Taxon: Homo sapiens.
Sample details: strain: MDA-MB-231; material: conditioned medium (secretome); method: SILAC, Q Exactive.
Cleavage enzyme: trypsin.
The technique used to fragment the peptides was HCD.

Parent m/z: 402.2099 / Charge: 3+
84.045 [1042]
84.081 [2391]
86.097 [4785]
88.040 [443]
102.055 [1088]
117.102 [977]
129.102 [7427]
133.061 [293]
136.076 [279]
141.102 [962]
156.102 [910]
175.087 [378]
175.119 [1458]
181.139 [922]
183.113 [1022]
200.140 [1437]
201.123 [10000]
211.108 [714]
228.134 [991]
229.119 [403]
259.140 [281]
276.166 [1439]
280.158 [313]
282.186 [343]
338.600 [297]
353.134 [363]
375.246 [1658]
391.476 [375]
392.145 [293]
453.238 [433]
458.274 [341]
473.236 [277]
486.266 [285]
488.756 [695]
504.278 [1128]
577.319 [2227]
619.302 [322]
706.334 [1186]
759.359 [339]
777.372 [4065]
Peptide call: DIAKASDEVTR 99%
Precursor mass error: -1.4 ppm
Bonds covered: 8 of 10
Protein match: Vinculin (VCL, P18206)
Species: Homo sapiens
Order not shown by the fragments: D1-I2, E8-V9
Fragment matches:
imm E-H2O 84.045
imm K-NH3 84.081
imm L/I 86.097
a1 88.040
imm E 102.055
y1 175.119
int(AK) 200.140
a2 201.123
b2-H2O 211.108
b2 229.119
y2-NH3 259.140
y2 276.166
y8^2+ 453.238
y4-H2O 486.266
y9^2+ 488.756
y4 504.278
y5 619.302
y6 706.334
y7-H2O 759.359
y7 777.372